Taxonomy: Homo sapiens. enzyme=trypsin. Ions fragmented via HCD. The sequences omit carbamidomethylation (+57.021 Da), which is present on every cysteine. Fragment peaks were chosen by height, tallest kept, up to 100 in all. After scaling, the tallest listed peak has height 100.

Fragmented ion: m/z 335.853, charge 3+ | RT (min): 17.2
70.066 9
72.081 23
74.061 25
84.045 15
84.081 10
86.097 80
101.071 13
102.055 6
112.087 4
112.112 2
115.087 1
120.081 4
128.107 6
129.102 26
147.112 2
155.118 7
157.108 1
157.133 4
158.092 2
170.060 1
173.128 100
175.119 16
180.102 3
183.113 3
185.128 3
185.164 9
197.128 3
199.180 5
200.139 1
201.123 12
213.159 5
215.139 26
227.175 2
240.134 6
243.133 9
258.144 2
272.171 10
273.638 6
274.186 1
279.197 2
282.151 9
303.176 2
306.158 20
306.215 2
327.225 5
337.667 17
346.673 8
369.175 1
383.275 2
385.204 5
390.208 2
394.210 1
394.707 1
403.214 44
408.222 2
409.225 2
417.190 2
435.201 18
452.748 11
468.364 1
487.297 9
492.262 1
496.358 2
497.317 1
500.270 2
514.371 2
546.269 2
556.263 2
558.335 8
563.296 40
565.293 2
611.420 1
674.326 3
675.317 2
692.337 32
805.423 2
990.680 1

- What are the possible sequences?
  1. TVLEKEMR (prob. 99%)

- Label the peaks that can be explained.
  {"imm. V": 72.081, "a1": 74.061, "imm. E-H2O": 84.045, "imm. K-NH3": 84.081, "imm. L/I": 86.097, "imm. E": 102.055, "imm. R-NH3": 112.087, "y1-H2O": 157.108, "y1-NH3": 158.092, "a2": 173.128, "y1": 175.119, "b2-H2O": 183.113, "internal VL-CO": 185.164, "b2": 201.123, "internal VL": 213.159, "internal LE-CO": 215.139, "internal EK-H2O": 240.134, "internal LE": 243.133, "internal EK": 258.144, "y4-NH3^2": 273.638, "y4^2": 282.151, "y2": 306.158, "y5-H2O^2": 337.667, "y5^2": 346.673, "y6-H2O^2": 394.210, "y6^2": 403.214, "y3-H2O": 417.190, "y3": 435.201, "y7^2": 452.748, "internal LEKE": 500.270, "y4-NH3": 546.269, "y4": 563.296, "y5-H2O": 674.326, "y5-NH3": 675.317, "y5": 692.337, "y6": 805.423}